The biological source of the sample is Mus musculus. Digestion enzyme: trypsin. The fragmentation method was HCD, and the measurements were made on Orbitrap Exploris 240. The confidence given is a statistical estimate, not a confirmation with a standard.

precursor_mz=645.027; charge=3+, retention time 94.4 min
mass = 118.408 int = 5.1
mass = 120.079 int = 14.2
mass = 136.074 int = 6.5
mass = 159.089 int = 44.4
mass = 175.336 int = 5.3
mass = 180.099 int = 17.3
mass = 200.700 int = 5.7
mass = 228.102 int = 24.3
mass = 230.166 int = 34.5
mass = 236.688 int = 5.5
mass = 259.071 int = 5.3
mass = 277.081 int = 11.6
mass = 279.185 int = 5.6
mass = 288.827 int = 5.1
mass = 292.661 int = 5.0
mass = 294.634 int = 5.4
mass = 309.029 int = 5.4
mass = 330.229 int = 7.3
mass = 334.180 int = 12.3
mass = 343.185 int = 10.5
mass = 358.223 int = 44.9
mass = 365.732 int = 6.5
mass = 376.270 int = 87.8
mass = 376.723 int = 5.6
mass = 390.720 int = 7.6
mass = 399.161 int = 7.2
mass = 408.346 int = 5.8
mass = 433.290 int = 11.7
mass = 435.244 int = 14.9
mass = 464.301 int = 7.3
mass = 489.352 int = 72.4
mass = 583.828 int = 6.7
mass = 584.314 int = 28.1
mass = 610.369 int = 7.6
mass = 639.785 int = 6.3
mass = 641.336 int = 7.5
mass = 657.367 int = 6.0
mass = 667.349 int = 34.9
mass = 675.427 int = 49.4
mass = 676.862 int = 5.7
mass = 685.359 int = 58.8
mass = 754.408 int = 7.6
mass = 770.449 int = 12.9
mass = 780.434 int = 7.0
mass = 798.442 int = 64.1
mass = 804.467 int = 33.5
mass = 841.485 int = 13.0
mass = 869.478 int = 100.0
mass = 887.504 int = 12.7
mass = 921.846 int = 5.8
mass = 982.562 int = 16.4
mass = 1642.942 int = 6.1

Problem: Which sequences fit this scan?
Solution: (+229.16)-QPETLAIM(+15.99)EWLK(+229.16)
Confidence in the match: high

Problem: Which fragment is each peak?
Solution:
- 376.270: y1+ +K(+229.16)
- 489.352: y2+ +L
- 675.427: y3+ +W
- 804.467: y4+ +E
- 358.223: b1+ +(+229.16)-Q
- 584.314: b3+ +PE
- 685.359: b4+ +T
- 798.442: b5+ +L
- 869.478: b6+ +A
- 982.562: b7+ +I
- 887.504: y5-CH4SO+
- 667.349: b4-H2O+
- 780.434: b5-H2O+
- 330.229: a1+
- 657.367: a4+
- 770.449: a5+
- 841.485: a6+
- 259.071: internal M(+15.99)E-H2O
- 277.081: internal M(+15.99)E
- 159.089: imm. W
- 230.166: whole tag

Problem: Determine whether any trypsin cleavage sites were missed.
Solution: There are none.

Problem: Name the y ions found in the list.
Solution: y1, y2, y3 and y4.

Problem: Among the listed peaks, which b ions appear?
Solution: b1, b3, b4, b5, b6 and b7.

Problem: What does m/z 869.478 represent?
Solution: The ion at m/z 869.478 is b6+, corresponding to the first 6 residues (QPETLA), charge 1+.